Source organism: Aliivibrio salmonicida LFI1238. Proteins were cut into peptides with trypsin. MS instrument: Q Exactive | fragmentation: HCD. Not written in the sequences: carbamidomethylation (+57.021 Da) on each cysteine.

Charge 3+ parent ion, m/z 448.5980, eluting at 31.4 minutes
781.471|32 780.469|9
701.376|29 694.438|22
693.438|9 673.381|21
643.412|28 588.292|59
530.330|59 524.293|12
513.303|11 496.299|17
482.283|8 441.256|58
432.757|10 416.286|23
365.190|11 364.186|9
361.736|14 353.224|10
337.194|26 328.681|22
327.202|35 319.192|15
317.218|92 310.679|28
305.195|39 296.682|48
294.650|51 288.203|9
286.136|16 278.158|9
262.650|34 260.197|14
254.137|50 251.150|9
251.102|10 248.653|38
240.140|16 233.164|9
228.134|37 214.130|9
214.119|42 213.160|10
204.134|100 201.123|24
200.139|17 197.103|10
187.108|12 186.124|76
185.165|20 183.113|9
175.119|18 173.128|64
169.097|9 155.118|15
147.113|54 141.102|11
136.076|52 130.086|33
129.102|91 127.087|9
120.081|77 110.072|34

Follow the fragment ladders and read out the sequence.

The precursor appears at m/z 448.5980 with charge 3+; its neutral mass is 1342.772 Da.

y ladder, starting at 19.018 for water plus a proton, read from the C-terminus:
y1 147.113: +128.095 = K
y2 204.134: +57.021 = G
y3 317.218: +113.084 = L/I
y4 416.286: +99.068 = V
y5 530.330: +114.044 = N
y6 643.412: +113.082 = L/I
The gap from the last y ion to the whole peptide (MH+) is 700.37, which corresponds to residues not identified by this step

b series | from N-terminus | start H+ (1.007):
b2 214.130: +213.123 = tentatively G + R, or N + V, order unknown
b4 441.256: +227.126 = tentatively A + R, or L/I + N, or Q + V, order unknown
b5 588.292: +147.036 = M(+15.99)
b6 701.376: +113.084 = L/I

Result: [213.123 Da][227.126 Da]M[Oxidation]LLNVLGK, incomplete where a mass is shown. L is written for L/I.

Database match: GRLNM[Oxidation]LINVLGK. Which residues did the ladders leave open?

GR weighs 213.123, for the gap of 213.123.
LN weighs 227.127, for the gap of 227.126.
Its calculated mass is 1342.775 Da, and the precursor gives 1342.772.

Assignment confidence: confident, 99%
Peak assignments: 129.10: y1-H2O, 130.09: y1-NH3, 147.11: y1, 186.12: y2-H2O, 187.11: y2-NH3, 197.10: b2-NH3, 204.13: y2, 214.13: b2, 286.14: b5-NH3²⁺, 294.65: b5²⁺, 317.22: y3, 327.20: internal INV, 416.29: y4, 441.26: b4, 513.30: y5-NH3, 524.29: b5-CH4SO, 530.33: y5, 588.29: b5, 643.41: y6, 673.38: a6, 701.38: b6